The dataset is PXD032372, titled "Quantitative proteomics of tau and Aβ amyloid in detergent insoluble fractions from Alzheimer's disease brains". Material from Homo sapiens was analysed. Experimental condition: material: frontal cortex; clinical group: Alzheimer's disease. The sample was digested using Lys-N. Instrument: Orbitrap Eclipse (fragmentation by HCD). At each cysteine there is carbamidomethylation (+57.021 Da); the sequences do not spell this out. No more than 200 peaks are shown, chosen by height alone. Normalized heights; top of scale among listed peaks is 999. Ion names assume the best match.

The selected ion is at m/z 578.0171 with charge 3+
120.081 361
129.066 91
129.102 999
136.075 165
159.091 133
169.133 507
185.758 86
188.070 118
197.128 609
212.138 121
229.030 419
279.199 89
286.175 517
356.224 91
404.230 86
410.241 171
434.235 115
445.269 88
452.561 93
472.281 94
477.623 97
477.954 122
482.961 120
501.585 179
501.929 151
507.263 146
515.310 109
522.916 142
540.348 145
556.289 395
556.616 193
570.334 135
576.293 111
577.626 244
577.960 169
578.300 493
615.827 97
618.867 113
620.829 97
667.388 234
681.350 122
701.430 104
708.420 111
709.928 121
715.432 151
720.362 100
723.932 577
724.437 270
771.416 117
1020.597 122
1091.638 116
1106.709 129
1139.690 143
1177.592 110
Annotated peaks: 723.932 [b(13)^2+] | 286.175 [y(3)] | 724.437 [b(13)^2+ isotope] | 667.388 [b(12)^2+] | 410.241 [b(4)-17] | 540.348 [b(5)] | 570.334 [b(10)^2+] | 618.867 [b(11)^2+]
Possible identities:
* KIANILKDKDPPIPVA	90%
Monoisotopic mass: 1731.0295 Da; Matched intensity: 20%; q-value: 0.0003; Source protein: Protein disulfide-isomerase A4 (PDIA4, P13667); Residues: 103-118; Observed mass: 1731.029 Da; Residues whose order the peaks leave open: K1-I5, L6-D10, P14-A16